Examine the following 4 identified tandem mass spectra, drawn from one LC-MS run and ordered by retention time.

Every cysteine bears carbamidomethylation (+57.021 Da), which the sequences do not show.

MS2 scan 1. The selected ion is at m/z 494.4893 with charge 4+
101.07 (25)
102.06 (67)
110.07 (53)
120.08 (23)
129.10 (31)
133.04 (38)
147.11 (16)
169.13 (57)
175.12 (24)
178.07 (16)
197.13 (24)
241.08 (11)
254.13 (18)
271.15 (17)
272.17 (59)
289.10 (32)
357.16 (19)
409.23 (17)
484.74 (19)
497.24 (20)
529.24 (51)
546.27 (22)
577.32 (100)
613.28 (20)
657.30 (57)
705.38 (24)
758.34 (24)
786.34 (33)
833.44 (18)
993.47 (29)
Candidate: NREEQEPVCQQPAHPR [confident, 99%]
Mods: only the fixed ones; Intensity explained: 86%; Bond coverage: 11 of 15; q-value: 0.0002; Organism: Equus caballus
Ion assignments: 175.12: y1, 272.17: y2, 409.23: y3, 577.32: y5, 705.38: y6, 833.44: y7, 993.47: y8, 497.24: y8²⁺, 271.15: b2, 529.24: b4, 657.30: b5, 786.34: b6, 254.13: b2-NH3, 758.34: a6, 169.13: internal-PV-CO, 197.13: internal-PV, 289.10: internal-CQ, 357.16: internal-PVC, 613.28: internal-PVCQQ, 101.07: Q immonium, 102.06: E immonium, 110.07: H immonium, 133.04: C(cam) immonium

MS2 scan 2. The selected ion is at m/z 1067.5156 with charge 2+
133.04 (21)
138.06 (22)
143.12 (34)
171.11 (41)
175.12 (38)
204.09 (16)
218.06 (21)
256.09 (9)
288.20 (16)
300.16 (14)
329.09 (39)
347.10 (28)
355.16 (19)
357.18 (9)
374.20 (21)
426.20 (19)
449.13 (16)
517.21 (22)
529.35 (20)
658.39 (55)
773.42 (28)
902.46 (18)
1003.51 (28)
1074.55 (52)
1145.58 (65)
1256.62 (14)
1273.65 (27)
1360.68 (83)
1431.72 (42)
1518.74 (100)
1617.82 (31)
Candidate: AVEGCVSASQAATEDEQLLR [confident, 99%]
Mods: only the fixed ones; Intensity explained: 87%; Bond coverage: 17 of 19; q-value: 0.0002; Organism: Equus caballus
Ion assignments: 175.12: y1, 288.20: y2, 529.35: y4, 658.39: y5, 773.42: y6, 902.46: y7, 1003.51: y8, 1074.55: y9, 1145.58: y10, 1273.65: y11, 1360.68: y12, 1431.72: y13, 1518.74: y14, 1617.82: y15, 171.11: b2, 300.16: b3, 357.18: b4, 517.21: b5, 1256.62: y11-NH3, 143.12: a2, 218.06: internal-GC, 329.09: internal-EGC-H2O, 347.10: internal-EGC, 133.04: C(cam) immonium

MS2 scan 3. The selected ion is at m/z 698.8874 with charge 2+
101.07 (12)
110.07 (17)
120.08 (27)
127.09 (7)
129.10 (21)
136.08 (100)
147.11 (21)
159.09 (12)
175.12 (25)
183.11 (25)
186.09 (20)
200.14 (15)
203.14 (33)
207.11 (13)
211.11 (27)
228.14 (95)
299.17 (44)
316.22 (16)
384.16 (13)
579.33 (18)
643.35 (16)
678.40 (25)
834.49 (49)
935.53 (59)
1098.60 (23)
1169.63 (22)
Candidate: LNAYTGVVYLQR [confident, 99%]
Mods: none; Intensity explained: 71%; Bond coverage: 7 of 11; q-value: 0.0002; Organism: Equus caballus
Ion assignments: 175.12: y1, 579.33: y4, 678.40: y5, 834.49: y7, 935.53: y8, 1098.60: y9, 1169.63: y10, 228.14: b2, 299.17: b3, 211.11: b2-NH3, 200.14: a2, 186.09: internal-NA, 101.07: Q immonium, 136.08: Y immonium

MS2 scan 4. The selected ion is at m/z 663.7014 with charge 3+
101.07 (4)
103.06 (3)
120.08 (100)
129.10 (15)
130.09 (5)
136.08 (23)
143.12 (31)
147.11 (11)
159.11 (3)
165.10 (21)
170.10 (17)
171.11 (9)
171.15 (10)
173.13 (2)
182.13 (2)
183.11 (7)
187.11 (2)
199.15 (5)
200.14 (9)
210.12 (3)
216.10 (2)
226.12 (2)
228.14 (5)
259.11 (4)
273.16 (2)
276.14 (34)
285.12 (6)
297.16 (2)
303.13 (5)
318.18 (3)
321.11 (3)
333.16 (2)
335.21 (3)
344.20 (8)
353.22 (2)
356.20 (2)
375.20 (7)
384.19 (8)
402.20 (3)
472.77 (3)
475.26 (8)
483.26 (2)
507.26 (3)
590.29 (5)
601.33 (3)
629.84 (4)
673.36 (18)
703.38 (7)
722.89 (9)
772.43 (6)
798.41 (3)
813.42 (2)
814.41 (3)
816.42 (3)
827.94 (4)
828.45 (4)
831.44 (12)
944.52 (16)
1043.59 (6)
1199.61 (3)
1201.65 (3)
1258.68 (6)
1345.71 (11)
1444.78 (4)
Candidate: GIFQVVSGGTVLQLDRGDK [confident, 99%]
Mods: none; Intensity explained: 74%; Bond coverage: 14 of 18; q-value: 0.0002
Ion assignments: 147.11: y1, 475.26: y4, 590.29: y5, 703.38: y6, 831.44: y7, 944.52: y8, 472.77: y8²⁺, 1043.59: y9, 1201.65: y11, 601.33: y11²⁺, 1258.68: y12, 629.84: y12²⁺, 1345.71: y13, 673.36: y13²⁺, 1444.78: y14, 722.89: y14²⁺, 772.43: y15²⁺, 171.11: b2, 318.18: b3, 129.10: y1-H2O, 130.09: y1-NH3, 813.42: y7-H2O, 814.41: y7-NH3, 827.94: y16-NH3²⁺, 143.12: a2, 159.11: internal-VS-CO, 171.15: internal-VV-CO, 187.11: internal-VS, 199.15: internal-VV, 200.14: internal-QV-CO, 216.10: internal-GGT, 228.14: internal-QV, 276.14: internal-FQ, 303.13: internal-SGGT, 375.20: internal-FQV, 101.07: Q immonium, 120.08: F immonium, 828.45: y16-NH3²⁺ isotope

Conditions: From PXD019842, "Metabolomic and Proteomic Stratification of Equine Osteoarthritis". Species: Equus caballus. Synovial fluid from horses with varying osteoarthritis severity was analysed by label-free proteomics, both native and after ProteoMiner depletion. The study aims to find protein markers that stratify osteoarthritis severity. Synovial fluid treated with hyaluronidase and filtered; native or ProteoMiner-depleted; trypsin (plus Lys-C for depleted) digestion; nanoLC Q Exactive, 60, 90 or 120 min gradients. Recorded for this sample: material: synovial fluid; extract: ProteoMiner depleted. Enzyme used for proteolysis: trypsin. The peptides were measured on Q Exactive.